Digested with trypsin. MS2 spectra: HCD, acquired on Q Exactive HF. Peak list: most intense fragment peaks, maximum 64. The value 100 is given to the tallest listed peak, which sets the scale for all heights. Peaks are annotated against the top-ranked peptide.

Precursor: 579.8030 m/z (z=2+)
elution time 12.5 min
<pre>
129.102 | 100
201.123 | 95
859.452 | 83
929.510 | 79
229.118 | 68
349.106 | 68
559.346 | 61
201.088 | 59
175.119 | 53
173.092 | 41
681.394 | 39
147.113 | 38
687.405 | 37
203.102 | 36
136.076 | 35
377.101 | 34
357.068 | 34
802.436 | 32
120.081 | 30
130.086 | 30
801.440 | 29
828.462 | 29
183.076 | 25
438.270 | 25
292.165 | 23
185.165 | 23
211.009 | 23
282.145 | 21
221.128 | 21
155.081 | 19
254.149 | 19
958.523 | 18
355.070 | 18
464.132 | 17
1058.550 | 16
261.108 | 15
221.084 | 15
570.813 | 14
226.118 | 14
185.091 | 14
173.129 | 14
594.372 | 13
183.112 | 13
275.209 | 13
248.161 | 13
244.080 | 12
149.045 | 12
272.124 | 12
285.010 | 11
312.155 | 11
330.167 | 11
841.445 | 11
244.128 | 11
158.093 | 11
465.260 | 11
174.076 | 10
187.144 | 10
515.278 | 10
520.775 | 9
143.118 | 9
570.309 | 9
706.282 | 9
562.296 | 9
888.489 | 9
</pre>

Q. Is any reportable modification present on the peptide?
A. None to report.

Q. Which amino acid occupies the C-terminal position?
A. K (lysine).

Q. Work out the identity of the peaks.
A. 147.113 = y1 +K, 248.161 = y2 +T, 559.346 = y5 +PTL, 687.405 = y7 +GA, 802.436 = y8 +D, 859.452 = y9 +G, 958.523 = y10 +V, 515.278 = y11++ +A, 201.088 = b2 +EA, 129.102 = y1-H2O, 130.086 = y1-NH3, 841.445 = y9-H2O, 183.076 = b2-H2O, 282.145 = b3-H2O, 173.092 = a2, 226.118 = internal-GAP, 272.124 = internal-VGD

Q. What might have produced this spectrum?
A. {"EAVGDGAPTLTK": "very strong"}